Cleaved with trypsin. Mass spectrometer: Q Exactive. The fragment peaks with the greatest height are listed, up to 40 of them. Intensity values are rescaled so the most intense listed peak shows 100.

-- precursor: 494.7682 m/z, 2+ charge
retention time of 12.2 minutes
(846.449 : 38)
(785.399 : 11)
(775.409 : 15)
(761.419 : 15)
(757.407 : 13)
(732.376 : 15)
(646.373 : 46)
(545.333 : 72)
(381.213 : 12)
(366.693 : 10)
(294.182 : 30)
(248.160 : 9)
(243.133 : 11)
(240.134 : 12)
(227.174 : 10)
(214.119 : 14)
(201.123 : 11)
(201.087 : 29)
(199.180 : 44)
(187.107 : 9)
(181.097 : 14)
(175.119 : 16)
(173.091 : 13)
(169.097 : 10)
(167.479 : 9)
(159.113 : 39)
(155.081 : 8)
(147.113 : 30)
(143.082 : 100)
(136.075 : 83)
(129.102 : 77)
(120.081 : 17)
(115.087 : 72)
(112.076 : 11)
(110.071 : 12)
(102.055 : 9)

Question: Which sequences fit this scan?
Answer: AAAETPSLTK 99%

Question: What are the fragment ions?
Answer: 143.082 b2 | 129.102 y1-18 | 545.333 y5 | 115.087 a2 | 646.373 y6 | 846.449 y8 | 147.113 y1 | 201.087 internal AE | 775.409 y7 | 214.119 b3 | 173.091 internal AE-28 | 757.407 y7-18 | 201.123 internal SL | 102.055 imm(E) | 248.160 y2

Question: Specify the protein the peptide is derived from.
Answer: Homoserine dehydrogenase (AFUA_3G11640, Q4WY36, Aspergillus fumigatus), residues 59 to 68.